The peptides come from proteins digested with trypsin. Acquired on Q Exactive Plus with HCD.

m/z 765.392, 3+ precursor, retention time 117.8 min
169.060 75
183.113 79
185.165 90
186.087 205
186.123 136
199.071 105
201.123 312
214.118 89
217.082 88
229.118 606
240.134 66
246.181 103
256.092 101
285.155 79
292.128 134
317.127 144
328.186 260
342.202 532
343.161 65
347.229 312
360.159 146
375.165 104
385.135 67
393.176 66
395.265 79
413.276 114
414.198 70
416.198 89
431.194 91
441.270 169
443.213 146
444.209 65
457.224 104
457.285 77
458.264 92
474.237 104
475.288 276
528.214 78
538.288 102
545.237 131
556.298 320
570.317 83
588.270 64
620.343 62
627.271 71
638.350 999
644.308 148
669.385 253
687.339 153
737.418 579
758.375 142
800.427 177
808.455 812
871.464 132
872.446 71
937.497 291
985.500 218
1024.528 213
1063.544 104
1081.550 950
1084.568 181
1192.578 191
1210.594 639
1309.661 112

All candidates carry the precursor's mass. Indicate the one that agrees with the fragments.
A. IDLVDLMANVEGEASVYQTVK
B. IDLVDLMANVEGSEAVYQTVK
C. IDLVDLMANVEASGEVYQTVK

B
b and y ion matches: 18 for A, 20 for B and 17 for C.

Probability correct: 99%
Peak labels: 638.350 y5 | 1081.550 y10 | 808.455 y7 | 1210.594 y11 | 229.118 b2 | 737.418 y6 | 342.202 b3 | 556.298 b5 | 201.123 a2 | 347.229 y3 | 937.497 y8 | 475.288 y4 | 328.186 int DLV | 669.385 b6 | 985.500 b9 | 1024.528 y9 | 186.087 int AN | 1192.578 y11-H2O | 1084.568 b10 | 800.427 b7 | 441.270 b4 | 360.159 int DLM | 443.213 int DLVD | 317.127 int MAN | 186.123 int NV-CO | 292.128 int YQ | 871.464 b8 | 413.276 a4 | 1309.661 y12 | 199.071 int SE-H2O | 1063.544 y10-H2O | 375.165 int YQT-H2O | 246.181 y2 | 538.288 b5-H2O | 458.264 y4-NH3 | 431.194 int DLMA | 416.198 int MANV | 214.118 int NV | 217.082 int SE | 285.155 int ANV | 414.198 int ANVE | 393.176 int YQT | 343.161 int NVE | 620.343 y5-H2O